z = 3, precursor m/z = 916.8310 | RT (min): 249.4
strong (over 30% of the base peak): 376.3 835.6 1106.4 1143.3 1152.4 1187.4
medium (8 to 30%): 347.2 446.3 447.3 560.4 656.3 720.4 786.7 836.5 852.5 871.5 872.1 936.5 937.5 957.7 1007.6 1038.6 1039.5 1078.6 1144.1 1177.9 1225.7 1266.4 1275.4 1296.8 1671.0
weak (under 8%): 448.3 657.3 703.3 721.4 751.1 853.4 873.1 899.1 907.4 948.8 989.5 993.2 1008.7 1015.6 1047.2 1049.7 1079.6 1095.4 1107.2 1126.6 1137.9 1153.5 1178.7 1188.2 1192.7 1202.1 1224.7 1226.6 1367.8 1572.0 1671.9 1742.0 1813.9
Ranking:
1. AQFVPLPVSVSVEFAVAATDC(+57.02)IAK(+229.16) - confident
Modifications: carbamidomethylation on C21 and a TMT 6/10/11-plex tag on K24 | Precursor error: -2.1 ppm | Backbone bonds with an ion: 17 of 23 | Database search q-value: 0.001 | From protein: Alpha-2-HS-glycoprotein (AHSG, P12763) | Protein's organism: Bos taurus | Order not fixed by the main ion series: A1-Q2, P5-L6, P7-V8, S9-V10, S11-V12, E13-F14
Peak assignments:
347.2 → b3
376.3 → y1
446.3 → b4
447.3 → y2
448.3 → y2 isotope
560.4 → y3
656.3 → b6
657.3 → b6 isotope
703.3 → y4-17
720.4 → y4
721.4 → y4 isotope
751.1 → b14^2
786.7 → b15^2
835.6 → y5
836.5 → y5 isotope
852.5 → b8
853.4 → b8 isotope
871.5 → b17^2
936.5 → y6
937.5 → y6 isotope
957.7 → b19^2
1007.6 → y7
1008.7 → y7 isotope
1038.6 → b10
1039.5 → b10 isotope
1047.2 → y18^2
1078.6 → y8
1079.6 → y8 isotope
1152.4 → y20^2
1187.4 → b23^2
1192.7 → y21-18^2
1224.7 → b12
1266.4 → y22-18^2
1275.4 → y22^2
1572.0 → b15
1671.0 → b16
1671.9 → b16 isotope
1742.0 → b17

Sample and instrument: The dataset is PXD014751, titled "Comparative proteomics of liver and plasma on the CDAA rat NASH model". The sample was prepared from Rattus norvegicus. Conditions of this sample: strain: Han Wistar (RjHan:WI); time: 12 weeks on diet; diet: CDAA and CSAA animals mixed in one TMT plex. Digestion enzyme: trypsin. Precursors were fragmented using CID; instrument: Orbitrap Fusion Lumos. Fragments were measured at unit resolution, so match them within 0.5 m/z.